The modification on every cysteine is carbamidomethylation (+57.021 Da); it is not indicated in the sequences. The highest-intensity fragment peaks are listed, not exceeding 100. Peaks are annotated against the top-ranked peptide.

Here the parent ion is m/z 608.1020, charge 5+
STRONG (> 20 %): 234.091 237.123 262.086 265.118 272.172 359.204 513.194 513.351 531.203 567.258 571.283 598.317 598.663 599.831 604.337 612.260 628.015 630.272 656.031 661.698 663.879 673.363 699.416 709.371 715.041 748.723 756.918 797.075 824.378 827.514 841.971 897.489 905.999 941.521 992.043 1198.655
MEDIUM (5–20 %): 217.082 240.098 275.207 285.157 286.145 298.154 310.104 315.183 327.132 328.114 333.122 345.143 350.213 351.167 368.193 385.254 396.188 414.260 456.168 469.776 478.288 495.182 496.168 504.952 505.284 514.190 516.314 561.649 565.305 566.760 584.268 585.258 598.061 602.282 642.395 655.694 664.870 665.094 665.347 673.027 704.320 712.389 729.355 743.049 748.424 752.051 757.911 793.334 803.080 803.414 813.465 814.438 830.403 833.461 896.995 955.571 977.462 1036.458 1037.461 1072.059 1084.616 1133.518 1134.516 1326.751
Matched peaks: 272.172 y2 +PR; 385.254 y3 +I; 513.351 y4 +K; 642.395 y5 +E; 699.416 y6 +G; 350.213 y6^2+; 827.514 y7 +K; 414.260 y7^2+; 955.571 y8 +Q; 478.288 y8^2+; 1084.616 y9 +E; 1198.655 y10 +N; 599.831 y10^2+; 1326.751 y11 +K; 663.879 y11^2+; 756.918 y12^2+ +W; 504.952 y12^3+; 813.465 y13^2+ +I; 841.971 y14^2+ +G; 561.649 y14^3+; 905.999 y15^2+ +Q; 604.337 y15^3+; 941.521 y16^2+ +A; 628.015 y16^3+; 992.043 y17^2+ +T; 661.698 y17^3+; 1072.059 y18^2+ +C; 715.041 y18^3+; 748.723 y19^3+ +T; 803.080 y20^3+ +Y; 217.082 b2 +ES; 531.203 b5 +EQG; 630.272 b6 +V; 793.334 b7 +Y; 469.776 y8-17^2+; 833.461 y14-17^2+; 896.995 y15-18^2+; 897.489 y15-17^2+; 328.114 b3-18; 456.168 b4-18; 513.194 b5-18; 612.260 b6-18; 602.282 a6; 234.091 internal-TC-28; 237.123 internal-YT-28; 262.086 internal-TC; 265.118 internal-YT; 285.157 internal-QGV; 315.183 internal-WK; 327.132 internal-SEQ-18; 333.122 internal-CTA; 345.143 internal-SEQ; 505.284 y12^3+ M+1; 803.414 y20^3+ M+1
Candidate peptides:
1. ESEQGVYTCTAQGIWKNEQKGEKIPR 99%
Modified residues: only the fixed ones; Elemental formula: C130H206N38O44S; Calculated mass: 3035.4771 Da; Error: -1.1 ppm; Source protein: Complement C1r subcomponent (C1R, P00736); Residues whose order the peaks leave open: E1-S2, E3-G5, P25-R26

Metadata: The sample under study is from Homo sapiens. The study tests a serum- and albumin-free culture approach for adipose-derived stem cells (ASCs) and uses it to assess how hypoxia changes the ASC proteome. ASCs from three donors were preconditioned for 24 h at 20 % or 1 % oxygen. Conditioned medium was split into a secretome (>30 kDa) and a peptidome (3–30 kDa) fraction, cell lysates gave the proteome, and each was measured in four biological replicates by label-free LC-MS/MS. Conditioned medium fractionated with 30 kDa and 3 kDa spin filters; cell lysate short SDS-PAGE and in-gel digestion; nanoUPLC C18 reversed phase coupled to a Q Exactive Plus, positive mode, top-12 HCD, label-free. Conditions of this sample: strain: primary adipose-derived stem cells; medium: StemPro E8 serum- and albumin-free medium; time: 24 h preconditioning; method: nanoUPLC C18 reversed phase, Q Exactive Plus, positive mode, label-free. Peptides were generated by digestion with trypsin. Tandem mass spectra were obtained by HCD.